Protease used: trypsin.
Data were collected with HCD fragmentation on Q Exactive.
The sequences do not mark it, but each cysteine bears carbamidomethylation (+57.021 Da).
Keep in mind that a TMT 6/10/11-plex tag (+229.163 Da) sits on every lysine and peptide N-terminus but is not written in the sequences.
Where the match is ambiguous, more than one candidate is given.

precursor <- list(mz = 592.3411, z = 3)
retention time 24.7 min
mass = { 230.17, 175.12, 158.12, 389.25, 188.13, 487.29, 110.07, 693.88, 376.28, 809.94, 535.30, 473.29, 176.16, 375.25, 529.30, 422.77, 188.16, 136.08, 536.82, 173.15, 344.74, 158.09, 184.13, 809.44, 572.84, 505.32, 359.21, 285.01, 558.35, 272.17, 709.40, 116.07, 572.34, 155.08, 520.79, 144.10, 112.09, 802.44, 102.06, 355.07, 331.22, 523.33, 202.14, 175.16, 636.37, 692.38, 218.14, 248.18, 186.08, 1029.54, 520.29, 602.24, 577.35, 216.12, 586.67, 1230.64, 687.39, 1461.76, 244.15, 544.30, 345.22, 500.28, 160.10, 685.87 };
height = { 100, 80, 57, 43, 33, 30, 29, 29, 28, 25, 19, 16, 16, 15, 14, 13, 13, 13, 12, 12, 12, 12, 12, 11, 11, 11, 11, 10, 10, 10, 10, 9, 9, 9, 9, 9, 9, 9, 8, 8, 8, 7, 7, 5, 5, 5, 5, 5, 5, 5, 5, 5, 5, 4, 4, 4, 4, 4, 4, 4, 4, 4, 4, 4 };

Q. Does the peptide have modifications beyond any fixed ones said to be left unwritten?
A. No, none to report.

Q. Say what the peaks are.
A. y1 +R (175.12), y3 +TL (389.25), y7 (802.44), b1 +E (359.21), b3(2+) +KQ (422.77), b4(2+) +E (487.29), b5(2+) +V (536.82), b6(2+) +A (572.34), b7(2+) +Q (636.37), b8(2+) +D (693.88), y1-17 (158.09), a1 (331.22), precursor-17(3+) (586.67), imm E (102.06), imm R-17 (112.09), intact tag (230.17), b6(2+) 13C (572.84)

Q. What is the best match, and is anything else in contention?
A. EKQEVAQDTLR
Probability: 99%